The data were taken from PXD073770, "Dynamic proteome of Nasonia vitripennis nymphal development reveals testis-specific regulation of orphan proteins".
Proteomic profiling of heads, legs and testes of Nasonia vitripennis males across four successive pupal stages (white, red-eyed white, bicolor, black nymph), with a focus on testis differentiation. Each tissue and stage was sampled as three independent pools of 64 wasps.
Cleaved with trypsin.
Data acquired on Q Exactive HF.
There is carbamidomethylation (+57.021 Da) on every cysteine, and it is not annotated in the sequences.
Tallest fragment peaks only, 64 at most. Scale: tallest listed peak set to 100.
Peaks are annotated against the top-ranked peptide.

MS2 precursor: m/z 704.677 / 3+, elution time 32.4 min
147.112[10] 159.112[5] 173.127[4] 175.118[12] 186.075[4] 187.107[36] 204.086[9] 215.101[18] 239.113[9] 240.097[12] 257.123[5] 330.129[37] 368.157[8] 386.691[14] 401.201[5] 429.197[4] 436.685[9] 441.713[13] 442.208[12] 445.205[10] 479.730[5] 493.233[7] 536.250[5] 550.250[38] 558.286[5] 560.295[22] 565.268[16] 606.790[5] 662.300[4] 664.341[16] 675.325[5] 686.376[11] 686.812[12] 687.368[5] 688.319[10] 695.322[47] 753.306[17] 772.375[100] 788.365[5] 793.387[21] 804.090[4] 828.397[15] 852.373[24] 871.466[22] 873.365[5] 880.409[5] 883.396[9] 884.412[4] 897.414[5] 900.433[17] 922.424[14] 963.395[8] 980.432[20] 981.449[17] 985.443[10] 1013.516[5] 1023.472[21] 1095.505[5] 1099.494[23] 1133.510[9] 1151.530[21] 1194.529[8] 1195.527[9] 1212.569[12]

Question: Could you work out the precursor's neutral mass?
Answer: 2111.009 Da = 3 × (m/z − 1.00728).

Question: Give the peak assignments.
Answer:
y1 +R 175.12
y4 +KCP 560.30
y5 +D 675.33
y6 +P 772.38
y6²⁺ 386.69
y7 +Q 900.43
y8 +I 1013.52
y13²⁺ 828.40
b7²⁺ 436.69
b8 +I 985.44
b8²⁺ 493.23
b9 +N 1099.49
b9²⁺ 550.25
b10 +I 1212.57
b10²⁺ 606.79
y7-NH3 883.40
y7-H2O²⁺ 441.71
y7-NH3²⁺ 442.21
b11-NH3²⁺ 662.30

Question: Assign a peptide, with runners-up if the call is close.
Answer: {"GYVHHYDINIQPDKCPR": 0.99}
Further peaks fit a co-eluting peptide: DVDVQVENM[+15.9949]ESK [z=2] - y1 147.11, b2 215.10, b3 330.13, b4 429.20, y6 753.31, y7 852.37, y8 980.43, y10 1194.53